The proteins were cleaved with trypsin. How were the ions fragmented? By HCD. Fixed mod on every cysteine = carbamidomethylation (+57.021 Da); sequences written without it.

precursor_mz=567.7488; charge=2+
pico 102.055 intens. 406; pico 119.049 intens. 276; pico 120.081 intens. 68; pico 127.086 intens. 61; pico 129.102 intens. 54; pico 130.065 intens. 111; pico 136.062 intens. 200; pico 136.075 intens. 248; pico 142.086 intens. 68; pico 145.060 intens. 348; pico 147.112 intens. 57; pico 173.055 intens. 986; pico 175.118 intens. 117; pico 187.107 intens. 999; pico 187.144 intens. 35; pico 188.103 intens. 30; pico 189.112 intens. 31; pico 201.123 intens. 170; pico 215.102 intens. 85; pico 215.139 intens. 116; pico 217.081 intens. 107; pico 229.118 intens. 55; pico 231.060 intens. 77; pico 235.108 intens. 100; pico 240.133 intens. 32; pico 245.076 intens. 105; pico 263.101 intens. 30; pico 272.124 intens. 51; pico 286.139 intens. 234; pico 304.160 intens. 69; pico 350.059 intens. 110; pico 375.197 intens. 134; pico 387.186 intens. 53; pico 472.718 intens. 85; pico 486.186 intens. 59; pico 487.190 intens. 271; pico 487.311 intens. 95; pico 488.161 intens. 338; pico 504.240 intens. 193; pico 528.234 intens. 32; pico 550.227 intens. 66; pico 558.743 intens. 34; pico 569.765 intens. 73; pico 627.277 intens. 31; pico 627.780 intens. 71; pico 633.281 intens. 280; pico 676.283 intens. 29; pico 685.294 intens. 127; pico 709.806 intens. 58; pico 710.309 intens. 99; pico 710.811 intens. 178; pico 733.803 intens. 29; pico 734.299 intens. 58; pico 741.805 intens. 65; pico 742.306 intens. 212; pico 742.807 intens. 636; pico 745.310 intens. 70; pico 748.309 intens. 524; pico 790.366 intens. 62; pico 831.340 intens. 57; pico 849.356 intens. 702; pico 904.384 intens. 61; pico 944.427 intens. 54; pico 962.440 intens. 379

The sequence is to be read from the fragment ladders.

Charge 2+ and m/z 567.7488 put the neutral mass of the precursor at 1133.483 Da.

We read the y series from the C-terminus, starting from water plus a proton (19.018):
y1 175.118: +156.100 = R
y2 304.160: +129.042 = E
y3 375.197: +71.037 = A
y4 504.240: +129.043 = E
y5 633.281: +129.041 = E
y6 748.309: +115.028 = D
y7 849.356: +101.047 = T
y8 962.440: +113.084 = L/I
Delta mass, final y ion to intact peptide (MH+): 172.05 = possibly D + G

b-ion series, N-terminus onward, starting at 1.007 (a proton):
b? 173.055: +172.048 = possibly D + G
b? 286.139: +113.084 = L/I
b? 387.186: +101.047 = T
b? 831.340: +444.154 = a stretch of undetermined residues
Beyond the last b ion, up to the whole peptide (MH+, less water): 285.14 = possibly E + R, or V + W

Together the steps give <gap 172.048>LTDEEAER, with each open stretch written as its mass. Each L may be isoleucine.

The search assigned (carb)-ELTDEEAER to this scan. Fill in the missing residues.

172.048 Da is (carb)-E, whose residues add up to 172.048.
Total: 1133.484 Da calculated, 1133.483 Da from the precursor.

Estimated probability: 99%
Fragment matches:
m/z 102.055: immonium E
m/z 145.060: a1
m/z 173.055: b1
m/z 175.118: y1
m/z 286.139: b2
m/z 304.160: y2
m/z 375.197: y3
m/z 387.186: b3
m/z 472.718: y8-18(2+)
m/z 504.240: y4
m/z 558.743: prec-18(2+)
m/z 633.281: y5
m/z 748.309: y6
m/z 831.340: b7
m/z 849.356: y7
m/z 944.427: y8-18
m/z 962.440: y8